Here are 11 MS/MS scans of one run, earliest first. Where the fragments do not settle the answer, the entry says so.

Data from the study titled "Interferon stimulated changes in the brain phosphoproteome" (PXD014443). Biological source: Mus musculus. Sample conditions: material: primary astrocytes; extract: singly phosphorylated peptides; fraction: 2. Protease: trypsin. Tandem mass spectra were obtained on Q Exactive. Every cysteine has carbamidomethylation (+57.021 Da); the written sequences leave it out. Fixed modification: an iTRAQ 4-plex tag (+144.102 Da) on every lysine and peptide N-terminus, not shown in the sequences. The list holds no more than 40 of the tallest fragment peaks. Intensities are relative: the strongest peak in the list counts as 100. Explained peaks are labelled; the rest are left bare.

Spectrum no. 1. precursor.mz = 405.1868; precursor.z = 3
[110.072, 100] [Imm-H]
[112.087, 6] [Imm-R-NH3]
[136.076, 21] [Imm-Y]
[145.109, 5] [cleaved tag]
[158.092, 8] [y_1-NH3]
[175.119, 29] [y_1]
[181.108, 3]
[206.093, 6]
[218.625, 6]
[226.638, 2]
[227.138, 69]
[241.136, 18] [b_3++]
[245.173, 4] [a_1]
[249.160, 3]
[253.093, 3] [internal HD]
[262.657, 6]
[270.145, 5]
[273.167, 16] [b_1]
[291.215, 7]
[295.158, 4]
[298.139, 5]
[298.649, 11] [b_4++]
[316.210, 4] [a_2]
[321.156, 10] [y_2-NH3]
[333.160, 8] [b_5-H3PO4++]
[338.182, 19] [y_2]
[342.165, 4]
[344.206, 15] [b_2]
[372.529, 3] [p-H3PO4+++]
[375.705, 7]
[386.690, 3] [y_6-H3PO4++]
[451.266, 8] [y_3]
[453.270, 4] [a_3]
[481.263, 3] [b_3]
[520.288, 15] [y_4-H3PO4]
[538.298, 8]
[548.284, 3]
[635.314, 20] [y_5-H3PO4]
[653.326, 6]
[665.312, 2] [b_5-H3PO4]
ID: QAHDS(+79.97)LYR (99%)

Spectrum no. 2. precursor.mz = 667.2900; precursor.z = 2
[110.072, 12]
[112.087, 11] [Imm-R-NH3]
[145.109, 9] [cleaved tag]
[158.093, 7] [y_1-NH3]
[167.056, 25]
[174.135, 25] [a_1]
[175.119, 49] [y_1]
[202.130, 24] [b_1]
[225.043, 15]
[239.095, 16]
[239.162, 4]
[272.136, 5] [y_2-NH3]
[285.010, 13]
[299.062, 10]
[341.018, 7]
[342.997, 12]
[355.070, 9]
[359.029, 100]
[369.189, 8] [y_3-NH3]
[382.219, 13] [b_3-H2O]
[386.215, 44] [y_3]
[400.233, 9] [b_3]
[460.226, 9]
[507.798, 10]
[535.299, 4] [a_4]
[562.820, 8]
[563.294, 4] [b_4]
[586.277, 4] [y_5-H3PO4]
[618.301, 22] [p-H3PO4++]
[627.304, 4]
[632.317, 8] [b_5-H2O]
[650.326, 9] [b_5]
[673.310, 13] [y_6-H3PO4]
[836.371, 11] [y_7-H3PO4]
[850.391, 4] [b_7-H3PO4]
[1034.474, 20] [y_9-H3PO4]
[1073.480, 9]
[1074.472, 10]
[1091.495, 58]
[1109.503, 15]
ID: GPTYSMS(+79.97)PNR (99%)

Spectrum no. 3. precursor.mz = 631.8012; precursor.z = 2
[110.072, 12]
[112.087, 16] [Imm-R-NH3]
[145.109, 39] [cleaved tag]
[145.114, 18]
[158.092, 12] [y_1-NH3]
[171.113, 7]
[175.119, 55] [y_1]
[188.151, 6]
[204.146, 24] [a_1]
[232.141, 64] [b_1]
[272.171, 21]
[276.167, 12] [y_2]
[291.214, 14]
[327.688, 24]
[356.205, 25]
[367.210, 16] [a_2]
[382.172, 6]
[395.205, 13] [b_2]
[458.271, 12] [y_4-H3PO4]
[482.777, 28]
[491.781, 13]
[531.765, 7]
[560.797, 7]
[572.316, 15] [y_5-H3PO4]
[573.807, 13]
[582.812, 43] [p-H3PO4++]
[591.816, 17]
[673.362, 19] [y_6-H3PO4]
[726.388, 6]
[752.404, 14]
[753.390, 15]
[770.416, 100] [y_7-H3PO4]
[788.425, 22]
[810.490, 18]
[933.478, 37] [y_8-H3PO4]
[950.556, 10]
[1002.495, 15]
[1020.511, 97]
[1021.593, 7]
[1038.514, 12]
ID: SYPTNS(+79.97)LTR (90%)

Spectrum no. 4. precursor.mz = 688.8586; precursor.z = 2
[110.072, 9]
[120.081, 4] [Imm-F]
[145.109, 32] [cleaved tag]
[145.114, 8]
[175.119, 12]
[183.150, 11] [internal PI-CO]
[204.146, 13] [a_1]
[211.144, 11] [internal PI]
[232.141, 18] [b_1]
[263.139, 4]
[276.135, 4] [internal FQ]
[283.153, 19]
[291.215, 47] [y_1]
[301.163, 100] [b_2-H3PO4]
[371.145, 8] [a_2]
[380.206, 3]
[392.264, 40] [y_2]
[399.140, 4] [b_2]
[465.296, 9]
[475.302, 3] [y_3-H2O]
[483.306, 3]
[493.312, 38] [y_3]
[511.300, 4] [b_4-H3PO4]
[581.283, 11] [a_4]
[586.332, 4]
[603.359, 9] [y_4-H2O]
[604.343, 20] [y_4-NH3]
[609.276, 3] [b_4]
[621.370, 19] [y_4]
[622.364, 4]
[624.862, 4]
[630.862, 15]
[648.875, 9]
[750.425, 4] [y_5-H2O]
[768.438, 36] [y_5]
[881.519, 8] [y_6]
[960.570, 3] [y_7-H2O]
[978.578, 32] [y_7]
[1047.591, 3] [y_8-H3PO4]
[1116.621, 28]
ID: SS(+79.97)PIFQTTK (99%)

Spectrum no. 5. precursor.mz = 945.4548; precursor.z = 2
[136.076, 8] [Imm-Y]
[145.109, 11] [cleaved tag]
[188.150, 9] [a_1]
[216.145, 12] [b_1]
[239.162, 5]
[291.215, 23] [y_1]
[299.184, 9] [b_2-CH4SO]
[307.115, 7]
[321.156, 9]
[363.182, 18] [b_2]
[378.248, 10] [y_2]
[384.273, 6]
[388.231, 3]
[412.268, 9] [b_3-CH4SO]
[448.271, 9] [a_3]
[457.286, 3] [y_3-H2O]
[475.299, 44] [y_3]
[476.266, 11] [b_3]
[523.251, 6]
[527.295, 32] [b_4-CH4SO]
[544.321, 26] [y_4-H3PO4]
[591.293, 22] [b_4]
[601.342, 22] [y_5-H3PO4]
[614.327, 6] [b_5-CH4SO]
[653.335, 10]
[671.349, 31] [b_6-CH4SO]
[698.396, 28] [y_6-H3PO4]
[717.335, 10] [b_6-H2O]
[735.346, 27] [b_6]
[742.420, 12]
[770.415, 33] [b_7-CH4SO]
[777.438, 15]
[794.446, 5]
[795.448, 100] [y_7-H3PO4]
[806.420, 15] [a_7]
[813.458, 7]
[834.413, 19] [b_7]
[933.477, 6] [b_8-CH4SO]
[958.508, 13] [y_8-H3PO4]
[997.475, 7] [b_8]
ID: AM(+15.99)LDSGVYPPGS(+79.97)PSK (99%)

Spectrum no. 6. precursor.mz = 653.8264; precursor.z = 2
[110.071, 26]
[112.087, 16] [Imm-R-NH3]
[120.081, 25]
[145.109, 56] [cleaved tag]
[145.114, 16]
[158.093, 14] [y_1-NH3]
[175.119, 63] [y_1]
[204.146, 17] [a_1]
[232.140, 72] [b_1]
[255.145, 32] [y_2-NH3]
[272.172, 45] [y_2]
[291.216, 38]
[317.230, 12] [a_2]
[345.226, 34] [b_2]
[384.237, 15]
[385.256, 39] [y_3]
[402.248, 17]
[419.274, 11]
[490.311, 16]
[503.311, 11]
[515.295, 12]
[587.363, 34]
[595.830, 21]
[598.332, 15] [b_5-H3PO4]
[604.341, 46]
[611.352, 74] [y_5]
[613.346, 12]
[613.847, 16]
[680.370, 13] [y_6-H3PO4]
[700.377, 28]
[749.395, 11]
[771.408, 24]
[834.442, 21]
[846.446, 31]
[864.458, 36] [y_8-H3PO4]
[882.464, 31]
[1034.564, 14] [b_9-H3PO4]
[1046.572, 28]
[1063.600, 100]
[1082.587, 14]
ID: SLPSS(+79.97)PELPR (85%)
Likely also present: LEQGQAIDDLM(+15.99)PAQK, 3+, precursor 654.35. Ions: y_1 (291.216), y_2 (419.274), y_3 (490.311), b_3 (515.295), y_4 (587.363), b_5 (700.377), b_6 (771.408)

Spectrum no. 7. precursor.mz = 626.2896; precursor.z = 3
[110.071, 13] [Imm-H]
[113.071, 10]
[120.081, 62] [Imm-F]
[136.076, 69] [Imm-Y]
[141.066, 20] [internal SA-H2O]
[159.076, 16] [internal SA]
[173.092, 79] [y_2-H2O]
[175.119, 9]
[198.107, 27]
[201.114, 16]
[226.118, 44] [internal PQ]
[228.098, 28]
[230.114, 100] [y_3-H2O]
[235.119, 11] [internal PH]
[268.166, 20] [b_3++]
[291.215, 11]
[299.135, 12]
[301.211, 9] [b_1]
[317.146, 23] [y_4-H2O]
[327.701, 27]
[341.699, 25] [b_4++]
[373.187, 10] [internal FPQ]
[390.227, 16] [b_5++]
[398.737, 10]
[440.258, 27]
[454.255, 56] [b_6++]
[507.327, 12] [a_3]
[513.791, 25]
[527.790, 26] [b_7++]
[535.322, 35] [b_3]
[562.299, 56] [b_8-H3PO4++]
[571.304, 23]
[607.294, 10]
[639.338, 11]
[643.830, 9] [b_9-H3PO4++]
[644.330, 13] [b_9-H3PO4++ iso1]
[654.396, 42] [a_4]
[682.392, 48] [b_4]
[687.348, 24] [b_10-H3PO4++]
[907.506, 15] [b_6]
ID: RPHFPQFS(+79.97)YSASGTA (65%) or RPHFPQFSYSASGT(+79.97)A (20%) or RPHFPQFSYS(+79.97)ASGTA (10%)
The peaks do not settle the modification site.

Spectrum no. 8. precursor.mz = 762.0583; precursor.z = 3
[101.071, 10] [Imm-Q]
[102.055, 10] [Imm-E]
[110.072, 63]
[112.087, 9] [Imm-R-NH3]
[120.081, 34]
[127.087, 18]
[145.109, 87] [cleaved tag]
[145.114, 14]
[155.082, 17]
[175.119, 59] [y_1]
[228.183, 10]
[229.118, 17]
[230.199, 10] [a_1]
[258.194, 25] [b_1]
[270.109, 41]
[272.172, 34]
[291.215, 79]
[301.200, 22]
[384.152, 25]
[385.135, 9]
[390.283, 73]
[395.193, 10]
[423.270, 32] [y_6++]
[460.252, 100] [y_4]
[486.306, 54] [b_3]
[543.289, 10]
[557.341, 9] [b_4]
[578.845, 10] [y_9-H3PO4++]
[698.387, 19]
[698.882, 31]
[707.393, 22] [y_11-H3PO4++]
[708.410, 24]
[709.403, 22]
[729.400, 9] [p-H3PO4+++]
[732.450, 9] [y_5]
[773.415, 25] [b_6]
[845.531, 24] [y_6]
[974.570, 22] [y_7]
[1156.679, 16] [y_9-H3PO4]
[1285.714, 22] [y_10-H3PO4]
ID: ILDATDQES(+79.97)LELKPTSR (99%)

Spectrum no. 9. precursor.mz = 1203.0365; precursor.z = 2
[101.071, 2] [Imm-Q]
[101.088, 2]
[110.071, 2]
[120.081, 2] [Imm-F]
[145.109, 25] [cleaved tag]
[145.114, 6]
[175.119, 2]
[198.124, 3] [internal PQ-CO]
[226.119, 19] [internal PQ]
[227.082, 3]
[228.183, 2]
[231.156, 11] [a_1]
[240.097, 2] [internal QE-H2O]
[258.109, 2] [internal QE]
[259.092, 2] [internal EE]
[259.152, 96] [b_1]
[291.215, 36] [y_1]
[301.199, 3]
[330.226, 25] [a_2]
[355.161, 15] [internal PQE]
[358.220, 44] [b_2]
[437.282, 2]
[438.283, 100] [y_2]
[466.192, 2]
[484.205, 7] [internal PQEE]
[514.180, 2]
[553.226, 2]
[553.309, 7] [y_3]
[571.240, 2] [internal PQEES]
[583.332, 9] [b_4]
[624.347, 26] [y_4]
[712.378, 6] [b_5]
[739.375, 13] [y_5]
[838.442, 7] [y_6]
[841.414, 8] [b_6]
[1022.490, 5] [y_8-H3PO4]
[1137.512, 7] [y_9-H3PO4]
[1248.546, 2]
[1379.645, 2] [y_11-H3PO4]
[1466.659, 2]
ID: NVPQEESLEDS(+79.97)DVDADFK (98%)

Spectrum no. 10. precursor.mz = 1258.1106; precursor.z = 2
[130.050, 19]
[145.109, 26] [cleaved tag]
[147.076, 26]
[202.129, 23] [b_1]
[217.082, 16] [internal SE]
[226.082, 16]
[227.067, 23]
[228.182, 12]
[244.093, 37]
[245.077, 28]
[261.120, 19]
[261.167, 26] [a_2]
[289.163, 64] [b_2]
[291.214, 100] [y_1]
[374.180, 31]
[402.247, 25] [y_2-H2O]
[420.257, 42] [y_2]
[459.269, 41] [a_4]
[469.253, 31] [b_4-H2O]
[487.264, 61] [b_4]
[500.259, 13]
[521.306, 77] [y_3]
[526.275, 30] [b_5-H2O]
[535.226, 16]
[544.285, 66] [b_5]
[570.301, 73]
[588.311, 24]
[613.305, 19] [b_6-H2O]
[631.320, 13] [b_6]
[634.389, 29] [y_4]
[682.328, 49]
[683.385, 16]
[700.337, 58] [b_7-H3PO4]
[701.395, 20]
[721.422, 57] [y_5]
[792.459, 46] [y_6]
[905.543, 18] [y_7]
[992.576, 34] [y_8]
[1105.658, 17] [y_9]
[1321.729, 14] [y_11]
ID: GSPTGSS(+79.97)PNNASELSLASLTEK (95%)

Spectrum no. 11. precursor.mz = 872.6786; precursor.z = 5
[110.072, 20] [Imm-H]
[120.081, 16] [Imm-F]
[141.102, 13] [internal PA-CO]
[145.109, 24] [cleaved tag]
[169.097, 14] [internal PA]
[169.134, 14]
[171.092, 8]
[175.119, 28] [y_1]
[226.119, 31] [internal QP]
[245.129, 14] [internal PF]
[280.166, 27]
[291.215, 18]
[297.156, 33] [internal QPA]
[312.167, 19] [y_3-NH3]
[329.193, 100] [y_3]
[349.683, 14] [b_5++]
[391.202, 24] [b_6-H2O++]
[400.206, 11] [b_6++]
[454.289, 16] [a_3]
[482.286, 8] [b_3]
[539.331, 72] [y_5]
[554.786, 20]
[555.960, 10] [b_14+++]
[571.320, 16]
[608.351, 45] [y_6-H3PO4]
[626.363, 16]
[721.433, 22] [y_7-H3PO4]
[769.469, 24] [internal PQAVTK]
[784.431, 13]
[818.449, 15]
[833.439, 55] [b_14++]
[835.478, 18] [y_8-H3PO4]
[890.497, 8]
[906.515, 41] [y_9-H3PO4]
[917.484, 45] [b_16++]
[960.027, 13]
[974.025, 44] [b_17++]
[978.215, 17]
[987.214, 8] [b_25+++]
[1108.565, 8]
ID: ISHSETLVESRPGQPALPQAVTKPFPVTVANIS(+79.97)PIPGR (90%)